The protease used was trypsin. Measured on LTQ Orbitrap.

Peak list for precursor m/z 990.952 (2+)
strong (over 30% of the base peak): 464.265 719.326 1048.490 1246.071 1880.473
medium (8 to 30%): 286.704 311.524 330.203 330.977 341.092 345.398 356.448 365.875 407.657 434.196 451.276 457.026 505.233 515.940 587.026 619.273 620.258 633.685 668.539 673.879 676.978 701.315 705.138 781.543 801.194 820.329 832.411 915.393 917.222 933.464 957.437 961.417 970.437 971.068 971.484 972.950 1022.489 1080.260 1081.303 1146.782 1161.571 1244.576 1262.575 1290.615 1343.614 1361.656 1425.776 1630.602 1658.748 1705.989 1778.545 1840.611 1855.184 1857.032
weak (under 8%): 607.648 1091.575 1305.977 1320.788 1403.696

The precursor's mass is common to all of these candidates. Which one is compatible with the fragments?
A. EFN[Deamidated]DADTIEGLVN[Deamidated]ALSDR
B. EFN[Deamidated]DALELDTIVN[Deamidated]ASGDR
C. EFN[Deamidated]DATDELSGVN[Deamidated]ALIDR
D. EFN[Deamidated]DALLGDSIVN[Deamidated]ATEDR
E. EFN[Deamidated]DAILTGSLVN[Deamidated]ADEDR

Candidate B: EFN[Deamidated]DALELDTIVN[Deamidated]ASGDR. Matched b and y fragment ions: 1 for A, 13 for B, 1 for C, 2 for D and 2 for E.

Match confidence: fairly confident
Assignments:
y4 434.20
y5 505.23
y6 620.26
y7-H2O 701.32
y7 719.33
b7 820.33
y8 832.41
b8-H2O 915.39
y9 933.46
y10 1048.49
y11 1161.57
b11-H2O 1244.58
b11 1262.58
y12 1290.62
b12-H2O 1343.61
b12 1361.66
y13 1403.70